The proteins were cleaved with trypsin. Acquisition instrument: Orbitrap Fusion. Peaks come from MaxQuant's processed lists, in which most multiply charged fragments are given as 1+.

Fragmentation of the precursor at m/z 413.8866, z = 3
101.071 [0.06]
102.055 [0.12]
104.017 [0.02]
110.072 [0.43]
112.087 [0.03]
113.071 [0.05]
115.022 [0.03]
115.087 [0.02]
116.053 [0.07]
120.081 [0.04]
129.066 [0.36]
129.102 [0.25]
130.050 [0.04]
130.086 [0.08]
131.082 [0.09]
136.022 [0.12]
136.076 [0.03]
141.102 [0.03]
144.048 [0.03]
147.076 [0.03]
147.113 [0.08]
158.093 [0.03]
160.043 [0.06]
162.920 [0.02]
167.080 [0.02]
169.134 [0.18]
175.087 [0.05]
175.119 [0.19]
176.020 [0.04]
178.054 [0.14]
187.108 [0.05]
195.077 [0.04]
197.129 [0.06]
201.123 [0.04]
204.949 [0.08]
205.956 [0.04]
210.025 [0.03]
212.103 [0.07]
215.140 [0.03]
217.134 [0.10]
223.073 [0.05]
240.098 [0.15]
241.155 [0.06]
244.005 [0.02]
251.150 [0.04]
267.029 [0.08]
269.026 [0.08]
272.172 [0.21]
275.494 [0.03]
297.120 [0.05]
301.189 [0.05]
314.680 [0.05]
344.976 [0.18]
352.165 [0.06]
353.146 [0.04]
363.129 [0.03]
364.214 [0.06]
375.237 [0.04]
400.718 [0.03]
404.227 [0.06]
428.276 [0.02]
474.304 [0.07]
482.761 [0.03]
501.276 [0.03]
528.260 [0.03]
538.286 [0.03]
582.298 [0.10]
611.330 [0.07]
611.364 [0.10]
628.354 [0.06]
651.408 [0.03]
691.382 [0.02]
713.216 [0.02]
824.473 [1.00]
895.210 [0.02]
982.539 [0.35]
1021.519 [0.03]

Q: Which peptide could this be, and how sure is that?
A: EQGTPVAERPR [firm]

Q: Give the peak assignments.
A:
y1 175.119
y2 272.172
y3 428.276
y5 628.354
y5²⁺ 314.680
y6²⁺ 364.214
y7 824.473
y9 982.539
y1-NH3 158.093
y5-NH3 611.330
y7-NH3²⁺ 404.227
b2-H2O 240.098
b3-H2O 297.120
a1 102.055
imm. Q 101.071
imm. R-NH3 112.087

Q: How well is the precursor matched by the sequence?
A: Compared with the calculated m/z (413.8862), the error amounts to +1.0 ppm.

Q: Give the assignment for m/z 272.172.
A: m/z: 272.172 | Ion: y2 | Description: the last 2 residues (PR), charge 1+